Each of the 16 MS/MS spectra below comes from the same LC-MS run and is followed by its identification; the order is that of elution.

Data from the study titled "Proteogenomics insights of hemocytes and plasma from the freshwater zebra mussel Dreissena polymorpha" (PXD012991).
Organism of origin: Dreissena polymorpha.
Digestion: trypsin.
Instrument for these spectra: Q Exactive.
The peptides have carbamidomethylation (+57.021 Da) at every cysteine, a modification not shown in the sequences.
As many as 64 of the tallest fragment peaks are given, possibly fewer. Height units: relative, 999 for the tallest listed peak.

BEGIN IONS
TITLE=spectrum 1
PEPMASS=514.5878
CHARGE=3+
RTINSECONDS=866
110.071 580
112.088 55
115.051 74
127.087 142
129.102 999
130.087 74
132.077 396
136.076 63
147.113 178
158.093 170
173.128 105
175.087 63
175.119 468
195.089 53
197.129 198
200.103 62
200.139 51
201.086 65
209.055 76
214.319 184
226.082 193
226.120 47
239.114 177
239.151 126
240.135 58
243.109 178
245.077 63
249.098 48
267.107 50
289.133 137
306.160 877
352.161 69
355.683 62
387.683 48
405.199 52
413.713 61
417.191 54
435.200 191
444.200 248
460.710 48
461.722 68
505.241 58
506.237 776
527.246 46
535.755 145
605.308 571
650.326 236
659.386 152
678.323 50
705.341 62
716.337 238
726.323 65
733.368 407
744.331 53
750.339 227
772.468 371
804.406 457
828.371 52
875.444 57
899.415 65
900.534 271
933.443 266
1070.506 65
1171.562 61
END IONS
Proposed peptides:
  NQKTHEAQVAEMR (prob. 0.99)
Calculated monoisotopic mass: 1540.7416 Da
Bonds covered: 11 of 12
Ion assignments: [(175.119, "y1+"), (306.160, "y2+"), (435.200, "y3+"), (506.237, "y4+"), (605.308, "y5+"), (733.368, "y6+"), (804.406, "y7+"), (933.443, "y8+"), (1070.506, "y9+"), (535.755, "y9++"), (1171.562, "y10+"), (650.326, "y11++"), (243.109, "b2+"), (405.199, "b7++"), (158.093, "y1-NH3+"), (289.133, "y2-NH3+"), (417.191, "y3-H2O+"), (716.337, "y6-NH3+"), (527.246, "y9-NH3++"), (226.082, "b2-NH3+"), (460.710, "b8-NH3++"), (200.103, "int(AQ)"), (201.086, "int(EA)"), (239.114, "int(TH)"), (249.098, "int(HE-H2O)"), (267.107, "int(HE)"), (110.071, "H immonium"), (112.088, "R-NH3 immonium")]

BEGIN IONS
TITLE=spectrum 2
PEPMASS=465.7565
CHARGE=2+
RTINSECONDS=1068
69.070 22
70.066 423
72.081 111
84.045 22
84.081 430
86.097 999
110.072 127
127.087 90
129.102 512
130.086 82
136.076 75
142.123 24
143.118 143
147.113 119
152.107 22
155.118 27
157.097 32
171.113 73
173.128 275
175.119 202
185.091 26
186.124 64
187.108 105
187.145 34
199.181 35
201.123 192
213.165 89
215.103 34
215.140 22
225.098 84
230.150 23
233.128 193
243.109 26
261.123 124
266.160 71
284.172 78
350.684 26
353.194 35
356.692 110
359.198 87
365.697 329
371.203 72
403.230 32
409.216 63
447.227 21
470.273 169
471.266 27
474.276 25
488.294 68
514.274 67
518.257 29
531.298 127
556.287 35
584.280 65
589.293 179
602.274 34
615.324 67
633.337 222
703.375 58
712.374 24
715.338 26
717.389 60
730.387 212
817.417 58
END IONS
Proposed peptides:
  ISPYVSHK (prob. 0.99)
Calculated monoisotopic mass: 929.4971 Da
Bonds covered: 7 of 7
Ion assignments: [(147.113, "y1+"), (284.172, "y2+"), (371.203, "y3+"), (470.273, "y4+"), (633.337, "y5+"), (730.387, "y6+"), (365.697, "y6++"), (817.417, "y7+"), (409.216, "y7++"), (201.123, "b2+"), (129.102, "y1-H2O+"), (130.086, "y1-NH3+"), (266.160, "y2-H2O+"), (353.194, "y3-H2O+"), (615.324, "y5-H2O+"), (712.374, "y6-H2O+"), (356.692, "y6-H2O++"), (173.128, "a2+"), (157.097, "int(SP-CO)"), (185.091, "int(SP)"), (187.108, "int(VS)"), (225.098, "int(SH)"), (233.128, "int(PY-CO)"), (261.123, "int(PY)"), (447.227, "int(SPYV)"), (584.280, "int(PYVSH)"), (70.066, "P immonium"), (72.081, "V immonium"), (84.081, "K-NH3 immonium"), (86.097, "L/I immonium"), (110.072, "H immonium"), (136.076, "Y immonium")]

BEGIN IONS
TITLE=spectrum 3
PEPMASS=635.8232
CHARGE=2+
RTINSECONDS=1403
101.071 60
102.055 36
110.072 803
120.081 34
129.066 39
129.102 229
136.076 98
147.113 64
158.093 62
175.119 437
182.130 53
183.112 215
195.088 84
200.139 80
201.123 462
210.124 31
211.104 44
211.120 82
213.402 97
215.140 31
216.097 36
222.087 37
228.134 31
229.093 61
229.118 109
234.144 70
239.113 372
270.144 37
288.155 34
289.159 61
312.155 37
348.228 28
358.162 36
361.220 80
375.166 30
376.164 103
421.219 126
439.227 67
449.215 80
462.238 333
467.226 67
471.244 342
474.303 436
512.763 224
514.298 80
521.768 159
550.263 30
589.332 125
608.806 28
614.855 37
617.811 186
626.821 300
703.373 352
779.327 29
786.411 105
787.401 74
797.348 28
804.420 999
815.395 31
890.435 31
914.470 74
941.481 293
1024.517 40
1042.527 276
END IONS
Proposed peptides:
  EVTHTNDLSVR (prob. 0.99)
Calculated monoisotopic mass: 1269.6313 Da
Bonds covered: 8 of 10
Ion assignments: [(175.119, "y1+"), (361.220, "y3+"), (474.303, "y4+"), (589.332, "y5+"), (703.373, "y6+"), (804.420, "y7+"), (941.481, "y8+"), (471.244, "y8++"), (1042.527, "y9+"), (521.768, "y9++"), (229.118, "b2+"), (467.226, "b4+"), (797.348, "b7+"), (158.093, "y1-NH3+"), (786.411, "y7-H2O+"), (787.401, "y7-NH3+"), (462.238, "y8-H2O++"), (1024.517, "y9-H2O+"), (512.763, "y9-H2O++"), (312.155, "b3-H2O+"), (449.215, "b4-H2O+"), (550.263, "b5-H2O+"), (779.327, "b7-H2O+"), (102.055, "a1+"), (201.123, "a2+"), (626.821, "prec-H2O++"), (211.120, "int(TH-CO)"), (216.097, "int(TN)"), (239.113, "int(TH)"), (110.072, "H immonium")]

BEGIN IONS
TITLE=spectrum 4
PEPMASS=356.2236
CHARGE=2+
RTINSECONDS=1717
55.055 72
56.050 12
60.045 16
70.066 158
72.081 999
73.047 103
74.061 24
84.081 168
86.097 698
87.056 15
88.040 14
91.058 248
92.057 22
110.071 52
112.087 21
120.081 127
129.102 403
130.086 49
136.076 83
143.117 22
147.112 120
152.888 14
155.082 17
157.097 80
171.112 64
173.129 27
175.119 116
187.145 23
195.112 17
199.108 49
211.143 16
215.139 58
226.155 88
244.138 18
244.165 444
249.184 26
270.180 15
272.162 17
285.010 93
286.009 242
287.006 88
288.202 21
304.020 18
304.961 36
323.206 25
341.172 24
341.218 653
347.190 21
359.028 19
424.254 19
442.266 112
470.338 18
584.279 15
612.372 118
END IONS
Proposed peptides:
  VGITPPK (prob. 0.99)
Calculated monoisotopic mass: 710.4327 Da
Bonds covered: 6 of 6
Ion assignments: [(147.112, "y1+"), (244.165, "y2+"), (341.218, "y3+"), (442.266, "y4+"), (612.372, "y6+"), (157.097, "b2+"), (270.180, "b3+"), (130.086, "y1-NH3+"), (226.155, "y2-H2O+"), (323.206, "y3-H2O+"), (424.254, "y4-H2O+"), (129.102, "a2+"), (143.117, "int(GI-CO)"), (171.112, "int(GI)"), (187.145, "int(IT-CO)"), (195.112, "int(PP)"), (199.108, "int(TP)"), (215.139, "int(IT)"), (272.162, "int(GIT)"), (70.066, "P immonium"), (72.081, "V immonium"), (74.061, "T immonium"), (84.081, "K-NH3 immonium"), (86.097, "L/I immonium")]

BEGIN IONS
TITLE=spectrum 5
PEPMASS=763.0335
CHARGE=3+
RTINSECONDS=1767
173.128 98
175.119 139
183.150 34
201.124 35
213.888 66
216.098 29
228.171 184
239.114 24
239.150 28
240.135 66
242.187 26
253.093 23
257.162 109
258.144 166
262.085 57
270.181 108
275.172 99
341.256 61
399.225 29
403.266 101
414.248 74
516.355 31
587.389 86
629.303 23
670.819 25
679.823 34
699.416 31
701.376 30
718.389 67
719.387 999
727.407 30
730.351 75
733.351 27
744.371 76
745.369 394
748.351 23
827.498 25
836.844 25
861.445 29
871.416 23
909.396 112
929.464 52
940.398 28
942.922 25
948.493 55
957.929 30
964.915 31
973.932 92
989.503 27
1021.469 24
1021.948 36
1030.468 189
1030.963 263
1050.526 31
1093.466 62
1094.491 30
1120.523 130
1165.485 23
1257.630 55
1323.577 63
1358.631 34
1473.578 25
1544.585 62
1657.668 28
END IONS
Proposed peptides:
  VKLESQEDTHGDDMDALKQK (prob. 0.99)
Calculated monoisotopic mass: 2286.0798 Da
Bonds covered: 11 of 19
Ion assignments: [(275.172, "y2+"), (403.266, "y3+"), (516.355, "y4+"), (587.389, "y5+"), (948.493, "y8+"), (1120.523, "y10+"), (629.303, "y11++"), (1358.631, "y12+"), (679.823, "y12++"), (909.396, "y16++"), (973.932, "y17++"), (1030.468, "y18++"), (228.171, "b2+"), (341.256, "b3+"), (929.464, "b8+"), (942.922, "b17++"), (257.162, "y2-H2O+"), (258.144, "y2-NH3+"), (670.819, "y12-H2O++"), (964.915, "y17-H2O++"), (1021.469, "y18-H2O++"), (1021.948, "y18-NH3++"), (1030.963, "y18++ iso1")]

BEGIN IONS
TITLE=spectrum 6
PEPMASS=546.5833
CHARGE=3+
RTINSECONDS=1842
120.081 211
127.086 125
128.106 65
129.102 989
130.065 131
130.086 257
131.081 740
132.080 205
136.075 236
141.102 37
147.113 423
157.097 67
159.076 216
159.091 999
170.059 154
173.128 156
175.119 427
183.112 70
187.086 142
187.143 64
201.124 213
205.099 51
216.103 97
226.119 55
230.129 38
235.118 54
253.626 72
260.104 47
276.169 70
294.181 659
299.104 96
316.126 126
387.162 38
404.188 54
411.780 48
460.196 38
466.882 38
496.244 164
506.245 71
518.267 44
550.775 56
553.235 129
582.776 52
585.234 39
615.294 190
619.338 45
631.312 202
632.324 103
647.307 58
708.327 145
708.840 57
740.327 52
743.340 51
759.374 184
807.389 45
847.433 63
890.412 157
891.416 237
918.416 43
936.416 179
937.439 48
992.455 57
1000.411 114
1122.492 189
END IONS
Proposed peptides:
  SAWEVM(+15.99)REHSDFK (prob. 0.99)
Calculated monoisotopic mass: 1636.7304 Da
Bonds covered: 5 of 12
Ion assignments: [(147.113, "y1+"), (294.181, "y2+"), (496.244, "y4+"), (582.776, "y9++"), (159.076, "b2+"), (129.102, "y1-H2O+"), (130.086, "y1-NH3+"), (276.169, "y2-H2O+"), (615.294, "y5-H2O+"), (550.775, "y9-CH4SO++"), (131.081, "a2+"), (120.081, "F immonium"), (159.091, "W immonium")]
Looks chimeric with: VTMQNLNDR, 2+, precursor 545.77. Ions: y1+ 175.119, b2+ 201.124, y3+ 404.188, y5+ 631.312, y6+ 759.374, y7+ 890.412

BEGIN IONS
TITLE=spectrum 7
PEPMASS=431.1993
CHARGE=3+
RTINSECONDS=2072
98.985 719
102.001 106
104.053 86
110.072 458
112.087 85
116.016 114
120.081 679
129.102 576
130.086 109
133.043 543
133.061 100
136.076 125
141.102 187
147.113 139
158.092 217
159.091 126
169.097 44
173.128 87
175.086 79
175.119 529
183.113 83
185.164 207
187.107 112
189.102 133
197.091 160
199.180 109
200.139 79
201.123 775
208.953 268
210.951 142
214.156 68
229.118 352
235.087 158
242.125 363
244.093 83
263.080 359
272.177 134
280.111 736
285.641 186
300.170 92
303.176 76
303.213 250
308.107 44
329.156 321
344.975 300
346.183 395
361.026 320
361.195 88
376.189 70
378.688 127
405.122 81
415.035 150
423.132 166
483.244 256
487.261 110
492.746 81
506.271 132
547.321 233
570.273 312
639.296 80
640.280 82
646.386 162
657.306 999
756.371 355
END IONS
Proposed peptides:
  CFDLVSSHGNR (prob. 0.99)
Calculated monoisotopic mass: 1290.5775 Da
Bonds covered: 8 of 10
Ion assignments: [(175.119, "y1+"), (346.183, "y3+"), (483.244, "y4+"), (242.125, "y4++"), (570.273, "y5+"), (285.641, "y5++"), (657.306, "y6+"), (329.156, "y6++"), (756.371, "y7+"), (378.688, "y7++"), (492.746, "y9++"), (308.107, "b2+"), (423.132, "b3+"), (158.092, "y1-NH3+"), (639.296, "y6-H2O+"), (640.280, "y6-NH3+"), (405.122, "b3-H2O+"), (133.043, "a1+"), (280.111, "a2+"), (169.097, "int(VS-H2O)"), (187.107, "int(VS)"), (201.123, "int(DL-CO)"), (229.118, "int(DL)"), (376.189, "int(FDL)"), (110.072, "H immonium"), (112.087, "R-NH3 immonium"), (120.081, "F immonium")]

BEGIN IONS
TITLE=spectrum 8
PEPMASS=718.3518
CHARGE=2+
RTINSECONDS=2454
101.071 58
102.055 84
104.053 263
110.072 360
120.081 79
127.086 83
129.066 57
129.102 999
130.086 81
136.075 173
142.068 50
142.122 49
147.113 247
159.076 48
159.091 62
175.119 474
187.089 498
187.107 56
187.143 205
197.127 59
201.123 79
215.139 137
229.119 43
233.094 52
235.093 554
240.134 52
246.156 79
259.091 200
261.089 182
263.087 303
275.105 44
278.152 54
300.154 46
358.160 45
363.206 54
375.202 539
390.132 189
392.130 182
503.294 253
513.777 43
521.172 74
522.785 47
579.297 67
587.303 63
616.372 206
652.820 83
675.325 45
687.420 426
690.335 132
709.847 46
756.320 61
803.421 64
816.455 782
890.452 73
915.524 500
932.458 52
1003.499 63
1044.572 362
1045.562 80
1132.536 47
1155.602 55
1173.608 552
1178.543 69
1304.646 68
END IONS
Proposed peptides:
  MMEEVEAIKAER (prob. 0.99)
Calculated monoisotopic mass: 1434.6847 Da
Bonds covered: 11 of 11
Ion assignments: [(175.119, "y1+"), (375.202, "y3+"), (503.294, "y4+"), (616.372, "y5+"), (687.420, "y6+"), (816.455, "y7+"), (915.524, "y8+"), (1044.572, "y9+"), (522.785, "y9++"), (1173.608, "y10+"), (587.303, "y10++"), (1304.646, "y11+"), (652.820, "y11++"), (263.087, "b2+"), (392.130, "b3+"), (521.172, "b4+"), (1132.536, "b10+"), (513.777, "y9-H2O++"), (1155.602, "y10-H2O+"), (235.093, "a2+"), (709.847, "prec-NH3++"), (201.123, "int(EV-CO)"), (229.119, "int(EV)"), (233.094, "int(ME-CO)"), (259.091, "int(EE)"), (261.089, "int(ME)"), (300.154, "int(VEA)"), (358.160, "int(EEV)"), (390.132, "int(MEE)"), (102.055, "E immonium"), (104.053, "M immonium")]

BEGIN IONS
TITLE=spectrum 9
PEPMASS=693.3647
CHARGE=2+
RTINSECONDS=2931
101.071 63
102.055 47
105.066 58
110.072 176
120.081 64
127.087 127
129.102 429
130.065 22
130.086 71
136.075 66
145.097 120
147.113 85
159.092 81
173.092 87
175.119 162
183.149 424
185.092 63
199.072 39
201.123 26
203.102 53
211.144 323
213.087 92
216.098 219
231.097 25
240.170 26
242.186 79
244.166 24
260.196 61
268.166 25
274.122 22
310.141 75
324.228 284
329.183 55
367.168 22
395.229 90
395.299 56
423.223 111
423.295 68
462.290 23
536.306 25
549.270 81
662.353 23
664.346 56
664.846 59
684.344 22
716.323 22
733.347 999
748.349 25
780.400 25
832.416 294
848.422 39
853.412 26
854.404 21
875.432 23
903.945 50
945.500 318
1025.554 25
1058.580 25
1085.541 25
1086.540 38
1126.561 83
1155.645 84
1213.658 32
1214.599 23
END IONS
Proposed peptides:
  TASTTDYALTTIK (prob. 0.90)
Calculated monoisotopic mass: 1384.7086 Da
Bonds covered: 5 of 12
Ion assignments: [(147.113, "y1+"), (260.196, "y2+"), (462.290, "y4+"), (1025.554, "y9+"), (173.092, "b2+"), (129.102, "y1-H2O+"), (130.086, "y1-NH3+"), (242.186, "y2-H2O+"), (145.097, "a2+"), (136.075, "Y immonium")]

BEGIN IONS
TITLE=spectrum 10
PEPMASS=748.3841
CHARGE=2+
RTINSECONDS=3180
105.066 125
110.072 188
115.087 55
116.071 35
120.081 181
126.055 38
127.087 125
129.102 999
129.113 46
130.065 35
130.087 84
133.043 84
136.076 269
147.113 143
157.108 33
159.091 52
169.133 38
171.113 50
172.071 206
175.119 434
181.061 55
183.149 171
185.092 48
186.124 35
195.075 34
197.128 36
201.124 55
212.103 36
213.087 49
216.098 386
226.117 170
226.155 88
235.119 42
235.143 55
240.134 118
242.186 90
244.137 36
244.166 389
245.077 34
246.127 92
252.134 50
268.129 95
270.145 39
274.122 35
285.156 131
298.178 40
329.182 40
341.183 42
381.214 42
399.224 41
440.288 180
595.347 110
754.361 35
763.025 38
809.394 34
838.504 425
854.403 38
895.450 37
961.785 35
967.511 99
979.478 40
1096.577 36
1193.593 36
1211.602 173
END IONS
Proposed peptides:
  NGLDEEPSLTPVPK (prob. 0.99)
Calculated monoisotopic mass: 1494.7566 Da
Bonds covered: 6 of 13
Ion assignments: [(147.113, "y1+"), (244.166, "y2+"), (440.288, "y4+"), (838.504, "y8+"), (172.071, "b2+"), (285.156, "b3+"), (129.102, "y1-H2O+"), (130.087, "y1-NH3+"), (226.155, "y2-H2O+"), (1193.593, "y11-H2O+"), (268.129, "b3-NH3+"), (298.178, "int(PSL)"), (399.224, "int(PSLT)"), (595.347, "int(PSLTPV)")]

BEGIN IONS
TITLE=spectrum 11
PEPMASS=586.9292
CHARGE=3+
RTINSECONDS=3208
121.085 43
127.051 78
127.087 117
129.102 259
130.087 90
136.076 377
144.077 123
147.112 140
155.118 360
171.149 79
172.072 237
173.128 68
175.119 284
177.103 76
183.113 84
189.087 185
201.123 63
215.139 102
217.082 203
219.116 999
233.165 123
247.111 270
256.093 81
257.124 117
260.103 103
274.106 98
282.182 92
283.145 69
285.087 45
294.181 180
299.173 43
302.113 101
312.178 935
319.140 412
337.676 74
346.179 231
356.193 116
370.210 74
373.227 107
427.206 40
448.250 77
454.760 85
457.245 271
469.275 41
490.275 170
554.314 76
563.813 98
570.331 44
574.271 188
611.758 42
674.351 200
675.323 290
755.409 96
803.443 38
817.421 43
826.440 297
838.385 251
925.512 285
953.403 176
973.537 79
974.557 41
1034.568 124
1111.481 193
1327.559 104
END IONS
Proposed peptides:
  NGFISEGTDYTFDHR (prob. 0.99)
Calculated monoisotopic mass: 1757.7645 Da
Bonds covered: 11 of 14
Ion assignments: [(175.119, "y1+"), (312.178, "y2+"), (427.206, "y3+"), (574.271, "y4+"), (675.323, "y5+"), (838.385, "y6+"), (953.403, "y7+"), (1111.481, "y9+"), (1327.559, "y11+"), (172.072, "b2+"), (319.140, "b3+"), (611.758, "y10-H2O++"), (302.113, "b3-NH3+"), (144.077, "a2+"), (256.093, "int(SEG-H2O)"), (274.106, "int(SEG)"), (136.076, "Y immonium")]

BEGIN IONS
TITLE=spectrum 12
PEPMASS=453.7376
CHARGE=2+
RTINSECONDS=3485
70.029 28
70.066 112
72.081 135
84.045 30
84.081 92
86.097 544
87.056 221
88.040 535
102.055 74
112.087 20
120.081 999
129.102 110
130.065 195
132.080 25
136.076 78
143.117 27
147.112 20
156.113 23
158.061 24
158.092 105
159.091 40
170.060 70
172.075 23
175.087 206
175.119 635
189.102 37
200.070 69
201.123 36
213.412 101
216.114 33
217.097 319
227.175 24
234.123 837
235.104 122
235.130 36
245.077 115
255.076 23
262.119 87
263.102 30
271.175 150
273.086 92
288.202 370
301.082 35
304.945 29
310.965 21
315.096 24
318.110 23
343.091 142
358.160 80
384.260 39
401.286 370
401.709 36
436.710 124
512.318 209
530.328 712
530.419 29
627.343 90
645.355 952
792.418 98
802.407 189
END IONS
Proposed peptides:
  NFDELLR (prob. 0.99)
Calculated monoisotopic mass: 905.4607 Da
Bonds covered: 6 of 6
Ion assignments: [(175.119, "y1+"), (288.202, "y2+"), (401.286, "y3+"), (530.328, "y4+"), (645.355, "y5+"), (792.418, "y6+"), (262.119, "b2+"), (158.092, "y1-NH3+"), (271.175, "y2-NH3+"), (384.260, "y3-NH3+"), (512.318, "y4-H2O+"), (627.343, "y5-H2O+"), (87.056, "a1+"), (234.123, "a2+"), (227.175, "int(LL)"), (245.077, "int(DE)"), (263.102, "int(FD)"), (358.160, "int(DEL)"), (84.045, "E-H2O immonium"), (86.097, "L/I immonium"), (88.040, "D immonium"), (102.055, "E immonium"), (112.087, "R-NH3 immonium"), (120.081, "F immonium")]

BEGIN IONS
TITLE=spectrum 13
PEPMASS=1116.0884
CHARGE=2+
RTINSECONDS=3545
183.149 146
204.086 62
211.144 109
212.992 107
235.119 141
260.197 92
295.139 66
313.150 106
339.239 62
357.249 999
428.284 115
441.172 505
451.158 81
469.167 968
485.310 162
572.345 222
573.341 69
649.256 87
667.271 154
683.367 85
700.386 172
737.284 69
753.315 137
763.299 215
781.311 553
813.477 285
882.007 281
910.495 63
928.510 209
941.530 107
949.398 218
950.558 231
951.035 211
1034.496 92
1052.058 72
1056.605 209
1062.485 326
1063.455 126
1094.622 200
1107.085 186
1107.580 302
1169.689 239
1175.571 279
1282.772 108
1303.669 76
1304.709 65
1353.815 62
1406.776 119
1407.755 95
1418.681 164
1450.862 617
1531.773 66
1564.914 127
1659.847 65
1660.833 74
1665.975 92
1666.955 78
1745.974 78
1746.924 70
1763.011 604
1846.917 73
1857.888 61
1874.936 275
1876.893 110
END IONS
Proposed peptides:
  (+42.01)-SSDHPTNPALLKDIQSGAPLK (prob. 0.99)
Calculated monoisotopic mass: 2230.1594 Da
Bonds covered: 16 of 20
Ion assignments: [(260.197, "y2+"), (357.249, "y3+"), (428.284, "y4+"), (485.310, "y5+"), (572.345, "y6+"), (700.386, "y7+"), (813.477, "y8+"), (928.510, "y9+"), (1056.605, "y10+"), (1169.689, "y11+"), (1282.772, "y12+"), (1353.815, "y13+"), (1450.862, "y14+"), (1564.914, "y15+"), (1665.975, "y16+"), (1763.011, "y17+"), (882.007, "y17++"), (469.167, "b4+"), (667.271, "b6+"), (781.311, "b7+"), (949.398, "b9+"), (1062.485, "b10+"), (1175.571, "b11+"), (1303.669, "b12+"), (1418.681, "b13+"), (1531.773, "b14+"), (1659.847, "b15+"), (1874.936, "b18+"), (339.239, "y3-H2O+"), (683.367, "y7-NH3+"), (910.495, "y9-H2O+"), (1745.974, "y17-NH3+"), (941.530, "y18-H2O++"), (451.158, "b4-H2O+"), (649.256, "b6-H2O+"), (763.299, "b7-H2O+"), (1857.888, "b18-NH3+"), (441.172, "a4+"), (753.315, "a7+"), (1034.496, "a10+"), (1107.085, "prec-H2O++"), (1107.580, "prec-NH3++"), (183.149, "int(PL-CO)"), (211.144, "int(PL)"), (235.119, "int(HP)"), (295.139, "int(PTN-H2O)"), (313.150, "int(PTN)")]

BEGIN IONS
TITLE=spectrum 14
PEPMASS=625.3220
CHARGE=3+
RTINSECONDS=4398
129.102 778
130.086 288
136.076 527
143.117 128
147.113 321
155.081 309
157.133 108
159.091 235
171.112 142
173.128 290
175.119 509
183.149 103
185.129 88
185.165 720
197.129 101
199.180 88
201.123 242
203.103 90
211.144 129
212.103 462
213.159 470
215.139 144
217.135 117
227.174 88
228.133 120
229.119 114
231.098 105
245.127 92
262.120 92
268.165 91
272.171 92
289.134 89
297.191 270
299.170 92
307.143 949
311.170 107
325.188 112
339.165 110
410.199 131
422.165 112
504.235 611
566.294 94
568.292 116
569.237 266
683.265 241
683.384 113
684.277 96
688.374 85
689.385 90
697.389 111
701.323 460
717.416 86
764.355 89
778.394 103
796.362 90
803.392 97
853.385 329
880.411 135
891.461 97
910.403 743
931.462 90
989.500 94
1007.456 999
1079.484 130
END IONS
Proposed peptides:
  VILDQGGLAPGGLNFDCK (prob. 0.99)
Calculated monoisotopic mass: 1872.9404 Da
Bonds covered: 9 of 17
Ion assignments: [(147.113, "y1+"), (307.143, "y2+"), (422.165, "y3+"), (569.237, "y4+"), (796.362, "y6+"), (853.385, "y7+"), (910.403, "y8+"), (1007.456, "y9+"), (504.235, "y9++"), (213.159, "b2+"), (129.102, "y1-H2O+"), (130.086, "y1-NH3+"), (289.134, "y2-H2O+"), (185.165, "a2+"), (143.117, "int(GL-CO)"), (155.081, "int(PG)"), (157.133, "int(LA-CO)"), (171.112, "int(GL)"), (185.129, "int(LA)"), (199.180, "int(IL-CO)"), (201.123, "int(LD-CO)"), (212.103, "int(PGG)"), (227.174, "int(IL)"), (228.133, "int(LN)"), (229.119, "int(LD)"), (262.120, "int(NF)"), (299.170, "int(GGLA)"), (325.188, "int(PGGL)")]

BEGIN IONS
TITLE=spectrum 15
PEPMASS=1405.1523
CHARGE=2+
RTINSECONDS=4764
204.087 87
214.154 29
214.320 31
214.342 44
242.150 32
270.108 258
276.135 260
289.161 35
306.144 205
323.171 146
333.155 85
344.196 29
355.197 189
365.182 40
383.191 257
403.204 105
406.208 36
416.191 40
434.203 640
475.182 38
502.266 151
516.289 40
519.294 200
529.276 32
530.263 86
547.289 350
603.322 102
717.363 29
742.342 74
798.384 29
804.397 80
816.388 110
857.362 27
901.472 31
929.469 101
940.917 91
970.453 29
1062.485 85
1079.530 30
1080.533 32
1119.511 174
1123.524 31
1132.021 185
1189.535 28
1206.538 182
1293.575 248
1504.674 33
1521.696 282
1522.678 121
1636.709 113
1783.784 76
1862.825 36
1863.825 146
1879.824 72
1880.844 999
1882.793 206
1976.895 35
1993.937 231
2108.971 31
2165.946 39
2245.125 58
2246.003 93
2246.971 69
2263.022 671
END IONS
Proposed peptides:
  TGFQIPGDIPFDDLSSGGSNSNSLNNR (prob. 0.99)
Calculated monoisotopic mass: 2808.2951 Da
Bonds covered: 20 of 26
Ion assignments: [(289.161, "y2+"), (403.204, "y3+"), (516.289, "y4+"), (603.322, "y5+"), (717.363, "y6+"), (804.397, "y7+"), (1062.485, "y10+"), (1119.511, "y11+"), (1206.538, "y12+"), (1293.575, "y13+"), (1521.696, "y15+"), (1636.709, "y16+"), (1783.784, "y17+"), (1880.844, "y18+"), (940.917, "y18++"), (1993.937, "y19+"), (2108.971, "y20+"), (2165.946, "y21+"), (2263.022, "y22+"), (1132.021, "y22++"), (306.144, "b3+"), (434.203, "b4+"), (547.289, "b5+"), (816.388, "b8+"), (929.469, "b9+"), (1189.535, "y12-NH3+"), (1504.674, "y15-NH3+"), (1862.825, "y18-H2O+"), (1863.825, "y18-NH3+"), (1976.895, "y19-NH3+"), (2246.003, "y22-NH3+"), (416.191, "b4-H2O+"), (529.276, "b5-H2O+"), (530.263, "b5-NH3+"), (798.384, "b8-H2O+"), (406.208, "a4+"), (519.294, "a5+"), (901.472, "a9+"), (214.154, "int(QI-CO)"), (242.150, "int(QI)"), (270.108, "int(PGD)"), (276.135, "int(FQ)"), (333.155, "int(GFQ)"), (383.191, "int(IPGD)"), (475.182, "int(PFDD)")]

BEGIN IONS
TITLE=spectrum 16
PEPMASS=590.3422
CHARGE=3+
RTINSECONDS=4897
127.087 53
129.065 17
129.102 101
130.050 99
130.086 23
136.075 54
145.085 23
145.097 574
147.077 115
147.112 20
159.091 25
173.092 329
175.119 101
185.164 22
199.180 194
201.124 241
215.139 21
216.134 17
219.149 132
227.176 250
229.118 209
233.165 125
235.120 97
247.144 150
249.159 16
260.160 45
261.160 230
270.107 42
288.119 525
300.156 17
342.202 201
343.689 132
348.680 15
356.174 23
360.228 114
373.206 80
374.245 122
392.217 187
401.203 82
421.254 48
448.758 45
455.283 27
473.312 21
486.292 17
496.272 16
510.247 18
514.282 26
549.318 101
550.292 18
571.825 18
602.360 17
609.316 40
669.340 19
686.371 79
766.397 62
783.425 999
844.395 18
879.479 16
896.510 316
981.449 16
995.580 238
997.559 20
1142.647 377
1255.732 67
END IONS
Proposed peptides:
  TADILIFVLPHQFVR (prob. 0.99)
Calculated monoisotopic mass: 1768.0036 Da
Bonds covered: 12 of 14
Ion assignments: [(175.119, "y1+"), (421.254, "y3+"), (549.318, "y4+"), (686.371, "y5+"), (343.689, "y5++"), (783.425, "y6+"), (392.217, "y6++"), (896.510, "y7+"), (448.758, "y7++"), (995.580, "y8+"), (1142.647, "y9+"), (571.825, "y9++"), (1255.732, "y10+"), (173.092, "b2+"), (288.119, "b3+"), (401.203, "b4+"), (514.282, "b5+"), (669.340, "y5-NH3+"), (766.397, "y6-NH3+"), (879.479, "y7-NH3+"), (270.107, "b3-H2O+"), (496.272, "b5-H2O+"), (145.097, "a2+"), (373.206, "a4+"), (486.292, "a5+"), (199.180, "int(IL-CO)"), (201.124, "int(DI-CO)"), (219.149, "int(FV-CO)"), (227.176, "int(IL)"), (229.118, "int(DI)"), (233.165, "int(IF-CO)"), (235.120, "int(PH)"), (247.144, "int(FV)"), (261.160, "int(IF)"), (300.156, "int(ADI)"), (342.202, "int(DIL)"), (360.228, "int(IFV)"), (374.245, "int(LIF)"), (455.283, "int(DILI)"), (473.312, "int(LIFV)"), (510.247, "int(PHQF)"), (609.316, "int(PHQFV)")]